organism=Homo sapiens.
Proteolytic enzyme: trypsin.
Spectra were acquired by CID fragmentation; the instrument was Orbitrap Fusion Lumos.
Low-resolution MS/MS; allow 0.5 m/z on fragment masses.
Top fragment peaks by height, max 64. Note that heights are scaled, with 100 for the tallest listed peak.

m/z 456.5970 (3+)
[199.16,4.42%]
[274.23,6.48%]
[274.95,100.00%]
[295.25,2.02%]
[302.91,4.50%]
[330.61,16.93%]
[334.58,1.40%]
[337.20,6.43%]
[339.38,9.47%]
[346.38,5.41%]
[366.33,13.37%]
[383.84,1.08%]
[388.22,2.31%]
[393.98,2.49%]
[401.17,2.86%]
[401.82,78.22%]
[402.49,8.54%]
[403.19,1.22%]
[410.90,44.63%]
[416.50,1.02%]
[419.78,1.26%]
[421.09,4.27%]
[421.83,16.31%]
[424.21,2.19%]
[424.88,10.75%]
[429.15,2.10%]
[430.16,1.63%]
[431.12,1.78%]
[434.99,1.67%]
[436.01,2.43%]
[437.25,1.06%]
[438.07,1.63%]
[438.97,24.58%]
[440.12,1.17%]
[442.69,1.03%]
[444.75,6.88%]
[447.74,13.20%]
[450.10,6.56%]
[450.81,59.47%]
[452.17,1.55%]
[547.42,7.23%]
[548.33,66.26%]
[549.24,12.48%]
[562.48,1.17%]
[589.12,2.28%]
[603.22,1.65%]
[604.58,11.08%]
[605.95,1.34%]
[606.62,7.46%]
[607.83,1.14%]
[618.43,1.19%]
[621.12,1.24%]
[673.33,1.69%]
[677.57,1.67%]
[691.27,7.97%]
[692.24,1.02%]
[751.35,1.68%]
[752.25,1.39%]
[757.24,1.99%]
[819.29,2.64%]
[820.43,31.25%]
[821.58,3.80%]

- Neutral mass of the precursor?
  The m/z less the proton mass (1.00728), all multiplied by 3, is 1366.769 Da.

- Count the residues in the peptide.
  Its length is 7 residues.

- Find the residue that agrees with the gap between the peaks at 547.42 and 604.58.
  The difference is 57.16, which corresponds to glycine (G), residue mass 57.02.

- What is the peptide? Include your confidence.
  {"(+304.21)-NQGSEPK(+304.21)": 0.85}

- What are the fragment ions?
  y2 = 548.33; y2^2+ = 274.95; y3^2+ = 339.38; b2 = 547.42; b3 = 604.58; b4 = 691.27; b4^2+ = 346.38; b5 = 820.43; b5^2+ = 410.90; b4-H2O^2+ = 337.20; b5-H2O^2+ = 401.82; parent-H2O^3+ = 450.81; y2 isotope = 549.24; b4 isotope = 692.24

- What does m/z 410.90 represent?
  m/z 410.90 is labelled b5^2+, which refers to the first 5 residues (NQGSE), charge 2+.